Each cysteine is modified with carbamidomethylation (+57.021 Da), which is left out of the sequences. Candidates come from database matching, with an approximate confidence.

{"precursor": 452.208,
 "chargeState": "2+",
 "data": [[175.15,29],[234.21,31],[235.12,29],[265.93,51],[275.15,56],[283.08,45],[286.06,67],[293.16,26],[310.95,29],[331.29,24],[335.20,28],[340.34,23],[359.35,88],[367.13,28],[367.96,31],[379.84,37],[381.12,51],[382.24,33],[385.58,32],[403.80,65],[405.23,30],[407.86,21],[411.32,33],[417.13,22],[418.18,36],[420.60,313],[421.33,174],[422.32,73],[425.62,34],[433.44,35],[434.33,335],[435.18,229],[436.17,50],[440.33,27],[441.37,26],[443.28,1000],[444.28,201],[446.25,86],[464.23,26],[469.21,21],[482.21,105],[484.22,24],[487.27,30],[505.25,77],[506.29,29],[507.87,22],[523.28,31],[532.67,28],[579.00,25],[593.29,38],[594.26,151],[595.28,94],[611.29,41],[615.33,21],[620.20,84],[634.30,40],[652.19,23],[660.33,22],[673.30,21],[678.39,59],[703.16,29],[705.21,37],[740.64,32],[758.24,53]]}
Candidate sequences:
#1 EYETFSK (prob. 0.95)
Monoisotopic mass: 902.4022 Da; Explained intensity: 36%; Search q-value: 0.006; Taxon: Ceratopteris richardii; Order not fixed by the main ion series: E1-Y2, S6-K7
Fragment ions:
- precursor-H2O^2, 443.28
- y5-NH3, 594.26
- y4, 482.21
- b4-H2O, 505.25
- b2-H2O, 275.15
- y3, 381.12
- y5, 611.29
- y5-H2O, 593.29
- y2, 234.21
- b4, 523.28
- b4-H2O M+1, 506.29
- y4-H2O, 464.23
- b2, 293.16
- b5-H2O, 652.19

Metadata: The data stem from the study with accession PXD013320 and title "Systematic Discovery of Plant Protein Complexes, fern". The sample material stems from Ceratopteris richardii. Recorded for this sample: run type: fraction series; material: frond extract; extract: native extract, size exclusion chromatography. Digested with trypsin. MS/MS acquired on Orbitrap Fusion. Fragment tolerance: 0.5 m/z.